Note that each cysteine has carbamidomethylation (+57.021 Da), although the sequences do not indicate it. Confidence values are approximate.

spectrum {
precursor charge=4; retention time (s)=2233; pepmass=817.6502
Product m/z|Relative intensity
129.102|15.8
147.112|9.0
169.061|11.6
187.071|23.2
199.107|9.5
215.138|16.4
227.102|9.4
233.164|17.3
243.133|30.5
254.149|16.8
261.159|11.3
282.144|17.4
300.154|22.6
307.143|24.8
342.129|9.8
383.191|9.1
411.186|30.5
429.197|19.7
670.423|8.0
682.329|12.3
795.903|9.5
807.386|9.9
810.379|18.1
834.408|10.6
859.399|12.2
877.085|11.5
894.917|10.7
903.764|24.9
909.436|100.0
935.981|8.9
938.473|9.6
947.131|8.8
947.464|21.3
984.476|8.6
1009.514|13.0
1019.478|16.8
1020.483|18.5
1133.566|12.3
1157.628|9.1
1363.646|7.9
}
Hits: {"EGLELPEDEEEKKKMEESKAKFENLCK": "90%"}
Chemical formula: C139H227N35O51S2; Theoretical neutral mass: 3266.5687 Da; Error: +0.9 ppm; Share of listed intensity explained: 67%; Backbone bonds with an ion: 11 of 26; Protein match: Heat shock protein HSP 90-beta (HSP90AB1, P08238); Species: Homo sapiens; Order taken from the database: E1-G2, E7-K14, M15-K19, F22-L25
Peak annotations: 909.436 y22³⁺ | 411.186 b4-H2O | 243.133 internal-LE | 307.143 y2 | 187.071 b2 | 300.154 b3 | 947.464 y23³⁺ 13C | 429.197 b4 | 810.379 y6 | 282.144 b3-H2O | 215.138 internal-LE-CO | 129.102 y1-H2O | 1009.514 y8 | 169.061 b2-H2O | 877.085 y21³⁺ | 807.386 y13²⁺ | 342.129 internal-PED | 938.473 y7 | 199.107 internal-PE-CO | 227.102 internal-PE | 147.112 y1 | 947.131 y23³⁺ | 1363.646 y22²⁺

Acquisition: Organism(s): Homo sapiens. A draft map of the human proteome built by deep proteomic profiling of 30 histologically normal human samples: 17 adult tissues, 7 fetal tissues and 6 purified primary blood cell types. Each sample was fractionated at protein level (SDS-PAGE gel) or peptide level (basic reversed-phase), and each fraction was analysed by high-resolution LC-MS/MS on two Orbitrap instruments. Conditions of this sample: clinical group: histologically normal; time: fetal; material: testis; extract: basic reversed-phase peptide fractionation; method: basic reversed-phase fractionation, LTQ Orbitrap Elite; fraction: 28. Peptides were generated by digestion with trypsin. How were the ions fragmented? By HCD.